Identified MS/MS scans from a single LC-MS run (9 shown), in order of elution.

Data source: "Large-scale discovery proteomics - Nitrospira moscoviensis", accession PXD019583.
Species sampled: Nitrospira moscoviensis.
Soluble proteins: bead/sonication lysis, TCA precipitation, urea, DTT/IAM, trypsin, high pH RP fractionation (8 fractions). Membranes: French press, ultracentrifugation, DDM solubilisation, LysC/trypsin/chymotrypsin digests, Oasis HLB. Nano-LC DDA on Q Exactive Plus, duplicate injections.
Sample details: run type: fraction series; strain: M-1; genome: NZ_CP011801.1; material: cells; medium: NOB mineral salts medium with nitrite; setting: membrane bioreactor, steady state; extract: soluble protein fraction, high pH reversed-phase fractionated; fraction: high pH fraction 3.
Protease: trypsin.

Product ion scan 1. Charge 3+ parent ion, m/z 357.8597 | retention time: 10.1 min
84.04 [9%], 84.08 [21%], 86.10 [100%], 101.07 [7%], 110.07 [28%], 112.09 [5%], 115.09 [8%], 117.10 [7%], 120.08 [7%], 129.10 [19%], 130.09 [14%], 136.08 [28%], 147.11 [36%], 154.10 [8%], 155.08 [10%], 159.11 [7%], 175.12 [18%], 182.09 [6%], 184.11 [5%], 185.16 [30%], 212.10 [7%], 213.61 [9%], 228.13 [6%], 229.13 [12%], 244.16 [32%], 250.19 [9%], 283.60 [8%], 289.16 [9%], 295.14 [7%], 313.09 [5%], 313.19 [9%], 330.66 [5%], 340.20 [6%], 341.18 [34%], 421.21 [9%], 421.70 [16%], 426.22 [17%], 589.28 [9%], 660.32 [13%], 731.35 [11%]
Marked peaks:
| m/z | ion |
|---|---|
| 175.12 | y(1) |
| 289.16 | y(2) |
| 426.22 | y(3) |
| 213.61 | y(3)^2+ |
| 589.28 | y(4) |
| 295.14 | y(4)^2+ |
| 660.32 | y(5) |
| 330.66 | y(5)^2+ |
| 731.35 | y(6) |
| 421.70 | y(7)-NH3^2+ |
| 185.16 | a(2) |
| 228.13 | int(VQ) |
| 84.04 | imm(Q-NH3) |
| 86.10 | imm(L/I) |
| 101.07 | imm(Q) |
| 110.07 | imm(H) |
| 112.09 | imm(R-NH3) |
| 136.08 | imm(Y) |
Putative peptide: LVQAAYHNR
Reliability: 99%
Molecular formula: C47H74N16O13
Mass error: -4.5 ppm
From protein: N-acetyltransferase domain-containing protein (NITMOv2_1961, A0A0K2GBQ2)
Location: 118-126
Taxon: Nitrospira moscoviensis
Precursor neutral mass: 1070.557 Da
Stretches of unproven order: L1-Q3

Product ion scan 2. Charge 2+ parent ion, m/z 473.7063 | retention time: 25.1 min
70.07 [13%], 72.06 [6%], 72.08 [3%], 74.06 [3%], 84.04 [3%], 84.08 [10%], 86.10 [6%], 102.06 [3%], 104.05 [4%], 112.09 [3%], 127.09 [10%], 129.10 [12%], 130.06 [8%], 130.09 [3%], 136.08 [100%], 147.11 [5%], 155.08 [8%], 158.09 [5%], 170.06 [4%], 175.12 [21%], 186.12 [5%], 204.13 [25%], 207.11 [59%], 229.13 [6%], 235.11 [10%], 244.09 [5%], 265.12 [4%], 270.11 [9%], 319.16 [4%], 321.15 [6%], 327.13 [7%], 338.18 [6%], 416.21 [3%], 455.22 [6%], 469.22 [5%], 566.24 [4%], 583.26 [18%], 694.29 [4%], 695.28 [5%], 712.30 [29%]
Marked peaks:
| m/z | ion |
|---|---|
| 175.12 | y(1) |
| 338.18 | y(2) |
| 469.22 | y(3) |
| 583.26 | y(4) |
| 712.30 | y(5) |
| 235.11 | b(2) |
| 158.09 | y(1)-NH3 |
| 321.15 | y(2)-NH3 |
| 566.24 | y(4)-NH3 |
| 694.29 | y(5)-H2O |
| 695.28 | y(5)-NH3 |
| 207.11 | a(2) |
| 244.09 | int(EN) |
| 84.04 | imm(E-H2O) |
| 102.06 | imm(E) |
| 104.05 | imm(M) |
| 112.09 | imm(R-NH3) |
| 136.08 | imm(Y) |
Putative peptide: AYENMYR
Reliability: 99%
Molecular formula: C41H59N11O13S
Mass error: -3.6 ppm
From protein: Putative Peptidyl-prolyl cis-trans isomerase D (NITMOv2_0866, A0A0K2G8J9)
Location: 60-66
Taxon: Nitrospira moscoviensis
Precursor neutral mass: 945.398 Da
Stretches of unproven order: A1-Y2

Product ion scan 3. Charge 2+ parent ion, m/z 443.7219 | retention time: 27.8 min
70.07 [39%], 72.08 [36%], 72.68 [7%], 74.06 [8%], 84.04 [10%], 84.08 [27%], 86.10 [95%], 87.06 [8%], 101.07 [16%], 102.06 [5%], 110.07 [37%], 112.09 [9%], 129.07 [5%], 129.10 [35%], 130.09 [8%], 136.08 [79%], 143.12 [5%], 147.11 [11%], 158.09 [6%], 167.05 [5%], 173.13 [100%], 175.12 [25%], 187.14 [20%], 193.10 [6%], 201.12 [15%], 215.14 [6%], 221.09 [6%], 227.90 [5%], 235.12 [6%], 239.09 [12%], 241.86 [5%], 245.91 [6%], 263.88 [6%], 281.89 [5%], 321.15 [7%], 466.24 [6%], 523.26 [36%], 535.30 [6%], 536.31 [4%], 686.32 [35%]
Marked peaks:
| m/z | ion |
|---|---|
| 175.12 | y(1) |
| 466.24 | y(4) |
| 523.26 | y(5) |
| 686.32 | y(6) |
| 201.12 | b(2) |
| 158.09 | y(1)-NH3 |
| 321.15 | y(2)-NH3 |
| 173.13 | a(2) |
| 101.07 | int(GA-CO) |
| 129.07 | int(GA) |
| 193.10 | int(YG-CO) |
| 221.09 | int(YG) |
| 86.10 | imm(L/I) |
| 112.09 | imm(R-NH3) |
| 136.08 | imm(Y) |
Putative peptide: SLYGAGYR
Reliability: 98%
Molecular formula: C40H59N11O12
Mass error: -5.9 ppm
From protein: Soluble pyridine nucleotide transhydrogenase (sthA, A0A0K2G993)
Location: 67-74
Taxon: Nitrospira moscoviensis
Precursor neutral mass: 885.429 Da
Stretches of unproven order: S1-L2, A5-Y7

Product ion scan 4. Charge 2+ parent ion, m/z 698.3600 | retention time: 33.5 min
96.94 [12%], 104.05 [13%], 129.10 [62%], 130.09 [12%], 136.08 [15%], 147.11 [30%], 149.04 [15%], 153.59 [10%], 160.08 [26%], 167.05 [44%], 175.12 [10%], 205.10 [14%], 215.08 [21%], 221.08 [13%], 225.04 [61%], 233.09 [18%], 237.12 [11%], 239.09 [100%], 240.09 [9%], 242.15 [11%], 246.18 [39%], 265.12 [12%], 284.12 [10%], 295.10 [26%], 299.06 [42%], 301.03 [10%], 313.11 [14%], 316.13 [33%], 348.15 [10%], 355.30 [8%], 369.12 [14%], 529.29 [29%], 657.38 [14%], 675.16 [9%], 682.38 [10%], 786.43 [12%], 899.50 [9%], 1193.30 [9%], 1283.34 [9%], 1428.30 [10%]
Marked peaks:
| m/z | ion |
|---|---|
| 147.11 | y(1) |
| 246.18 | y(2) |
| 529.29 | y(5) |
| 786.43 | y(7) |
| 233.09 | b(2) |
| 129.10 | y(1)-H2O |
| 130.09 | y(1)-NH3 |
| 215.08 | b(2)-H2O |
| 316.13 | b(3)-H2O |
| 205.10 | a(2) |
| 284.12 | int(PAD) |
| 104.05 | imm(M) |
| 136.08 | imm(Y) |
Putative peptide: MTTYLEKPADVK
Reliability: 99%
Molecular formula: C62H102N14O20S
Mass error: -4.4 ppm
From protein: Large ribosomal subunit protein uL13 (rplM, A0A0K2GC42)
Location: 1-12
Taxon: Nitrospira moscoviensis
Precursor neutral mass: 1394.705 Da
Stretches of unproven order: M1-T2, T3-L5, E6-K7, P8-D10

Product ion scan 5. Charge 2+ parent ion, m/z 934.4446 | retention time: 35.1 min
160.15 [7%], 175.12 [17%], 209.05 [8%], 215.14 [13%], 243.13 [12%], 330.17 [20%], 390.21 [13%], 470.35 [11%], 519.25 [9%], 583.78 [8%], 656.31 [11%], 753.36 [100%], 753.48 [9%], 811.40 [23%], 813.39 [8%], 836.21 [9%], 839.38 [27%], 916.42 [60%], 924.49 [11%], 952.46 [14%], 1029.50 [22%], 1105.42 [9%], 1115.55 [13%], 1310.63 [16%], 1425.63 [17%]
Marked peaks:
| m/z | ion |
|---|---|
| 175.12 | y(1) |
| 390.21 | y(3) |
| 519.25 | y(4) |
| 656.31 | y(5) |
| 753.36 | y(6) |
| 916.42 | y(7) |
| 1029.50 | y(8) |
| 583.78 | y(9)^2+ |
| 1310.63 | y(11) |
| 1425.63 | y(12) |
| 813.39 | y(14)^2+ |
| 243.13 | b(2) |
| 330.17 | b(3) |
| 839.38 | b(8) |
| 952.46 | b(9) |
| 215.14 | a(2) |
Putative peptide: LESLDSGHIYPHENTR
Reliability: 99%
Molecular formula: C80H122N24O28
Mass error: -6.1 ppm
From protein: DUF1015 domain-containing protein (NITMOv2_3738, A0A0K2GH05)
Location: 120-135
Taxon: Nitrospira moscoviensis
Precursor neutral mass: 1866.875 Da
Stretches of unproven order: L1-E2, S6-G7, N14-T15

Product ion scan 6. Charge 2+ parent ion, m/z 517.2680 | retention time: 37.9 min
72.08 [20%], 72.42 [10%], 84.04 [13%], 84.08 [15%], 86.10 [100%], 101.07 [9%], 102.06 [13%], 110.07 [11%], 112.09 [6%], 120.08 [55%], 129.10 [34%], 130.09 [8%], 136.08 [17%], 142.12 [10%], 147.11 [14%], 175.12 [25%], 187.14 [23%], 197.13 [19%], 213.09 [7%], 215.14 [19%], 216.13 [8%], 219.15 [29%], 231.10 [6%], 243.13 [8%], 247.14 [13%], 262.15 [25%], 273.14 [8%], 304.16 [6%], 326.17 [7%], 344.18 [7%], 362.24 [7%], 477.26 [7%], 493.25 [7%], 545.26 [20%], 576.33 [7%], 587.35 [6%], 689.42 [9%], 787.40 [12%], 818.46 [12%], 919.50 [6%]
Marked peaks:
| m/z | ion |
|---|---|
| 175.12 | y(1) |
| 262.15 | y(2) |
| 545.26 | y(5) |
| 273.14 | y(5)^2+ |
| 787.40 | y(7) |
| 247.14 | b(2) |
| 219.15 | a(2) |
| 215.14 | int(LE-CO) |
| 243.13 | int(LE) |
| 72.08 | imm(V) |
| 84.04 | imm(E-H2O) |
| 86.10 | imm(L/I) |
| 102.06 | imm(E) |
| 112.09 | imm(R-NH3) |
| 120.08 | imm(F) |
Putative peptide: FVLEPADSR
Reliability: 95%
Molecular formula: C46H72N12O15
Mass error: -2.5 ppm
From protein: Uncharacterized protein (NITMOv2_4145, A0A0K2GIT5)
Location: 86-94
Taxon: Nitrospira moscoviensis
Precursor neutral mass: 1032.521 Da
Stretches of unproven order: F1-V2, L3-E4, P5-D7

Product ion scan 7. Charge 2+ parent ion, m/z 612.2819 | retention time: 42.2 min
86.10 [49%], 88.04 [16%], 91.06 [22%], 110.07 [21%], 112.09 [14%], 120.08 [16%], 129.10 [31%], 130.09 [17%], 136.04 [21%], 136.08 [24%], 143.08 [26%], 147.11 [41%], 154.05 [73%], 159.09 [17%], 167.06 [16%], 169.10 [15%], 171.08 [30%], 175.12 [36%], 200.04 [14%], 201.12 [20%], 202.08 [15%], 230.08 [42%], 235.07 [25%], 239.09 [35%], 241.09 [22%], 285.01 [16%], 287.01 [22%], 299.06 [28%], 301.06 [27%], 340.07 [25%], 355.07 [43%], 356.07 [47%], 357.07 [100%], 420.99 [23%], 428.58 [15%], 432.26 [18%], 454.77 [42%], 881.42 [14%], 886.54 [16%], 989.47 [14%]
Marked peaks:
| m/z | ion |
|---|---|
| 147.11 | y(1) |
| 432.26 | y(3) |
| 989.47 | y(8) |
| 235.07 | b(2) |
| 129.10 | y(1)-H2O |
| 130.09 | y(1)-NH3 |
| 171.08 | b(2)-CH4SO |
| 159.09 | imm(W) |
Putative peptide: SM[+15.9949]EEAVEWVK
Reliability: 90%
Molecular formula: C53H82N12O19S
Mass error: -3.9 ppm
From protein: YCII-related domain-containing protein (NITMOv2_0432, A0A0K2G7D6)
Location: 86-95
Taxon: Nitrospira moscoviensis
Precursor neutral mass: 1222.549 Da
Stretches of unproven order: S1-M2, E3-E7, W8-V9

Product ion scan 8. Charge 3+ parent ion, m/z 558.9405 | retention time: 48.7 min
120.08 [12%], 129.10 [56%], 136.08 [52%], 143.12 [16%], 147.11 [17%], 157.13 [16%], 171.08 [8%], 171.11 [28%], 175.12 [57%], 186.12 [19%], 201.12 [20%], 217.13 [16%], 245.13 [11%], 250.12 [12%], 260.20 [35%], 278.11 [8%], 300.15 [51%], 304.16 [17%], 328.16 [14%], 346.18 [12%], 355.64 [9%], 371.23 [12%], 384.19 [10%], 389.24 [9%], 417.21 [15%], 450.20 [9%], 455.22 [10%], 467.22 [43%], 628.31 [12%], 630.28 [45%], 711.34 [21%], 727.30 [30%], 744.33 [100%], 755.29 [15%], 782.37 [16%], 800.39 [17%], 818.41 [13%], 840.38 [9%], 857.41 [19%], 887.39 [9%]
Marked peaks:
| m/z | ion |
|---|---|
| 175.12 | y(1) |
| 304.16 | y(2) |
| 467.22 | y(3) |
| 630.28 | y(4) |
| 744.33 | y(5) |
| 857.41 | y(6) |
| 818.41 | b(8) |
| 450.20 | y(3)-NH3 |
| 727.30 | y(5)-NH3 |
| 840.38 | y(6)-NH3 |
| 384.19 | b(4)-H2O |
| 628.31 | b(6)-H2O |
| 800.39 | b(8)-H2O |
| 186.12 | int(GK) |
| 217.13 | int(PF-CO) |
| 245.13 | int(PF) |
| 250.12 | int(NY-CO) |
| 278.11 | int(NY) |
| 328.16 | int(PFT-H2O) |
| 346.18 | int(PFT) |
| 417.21 | int(PFTA) |
| 120.08 | imm(F) |
| 136.08 | imm(Y) |
Putative peptide: ESGKPFTAINYYER
Reliability: 90%
Molecular formula: C76H111N19O24
Mass error: -3.1 ppm
From protein: Arsenate reductase (arsC, A0A0K2GC24)
Location: 24-37
Taxon: Nitrospira moscoviensis
Precursor neutral mass: 1673.800 Da
Stretches of unproven order: E1-A8

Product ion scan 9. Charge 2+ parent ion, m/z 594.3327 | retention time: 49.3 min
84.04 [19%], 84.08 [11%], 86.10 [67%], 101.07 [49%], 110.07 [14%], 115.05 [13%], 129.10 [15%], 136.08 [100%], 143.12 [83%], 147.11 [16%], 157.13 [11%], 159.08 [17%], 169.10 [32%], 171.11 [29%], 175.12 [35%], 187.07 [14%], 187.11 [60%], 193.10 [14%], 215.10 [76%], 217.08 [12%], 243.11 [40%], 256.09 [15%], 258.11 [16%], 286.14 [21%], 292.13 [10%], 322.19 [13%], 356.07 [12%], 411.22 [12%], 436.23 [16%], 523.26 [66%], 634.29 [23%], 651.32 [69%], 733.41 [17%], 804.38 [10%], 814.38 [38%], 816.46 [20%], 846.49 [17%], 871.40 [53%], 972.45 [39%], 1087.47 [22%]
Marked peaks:
| m/z | ion |
|---|---|
| 147.11 | y(1) |
| 733.41 | y(7) |
| 846.49 | y(8) |
| 115.05 | b(2) |
| 243.11 | b(3) |
| 129.10 | y(1)-H2O |
| 84.04 | imm(Q-NH3) |
| 84.08 | imm(K-NH3) |
| 86.10 | imm(L/I) |
| 101.07 | imm(Q) |
Putative peptide: GGQVLGSIDTLK
Reliability: 90%
Molecular formula: C51H90N14O18
Mass error: -4.1 ppm
From protein: YncE family protein (NITMOv2_1877, A0A0K2GCH2)
Location: 353-364
Taxon: Nitrospira moscoviensis
Precursor neutral mass: 1186.651 Da
Stretches of unproven order: G6-L11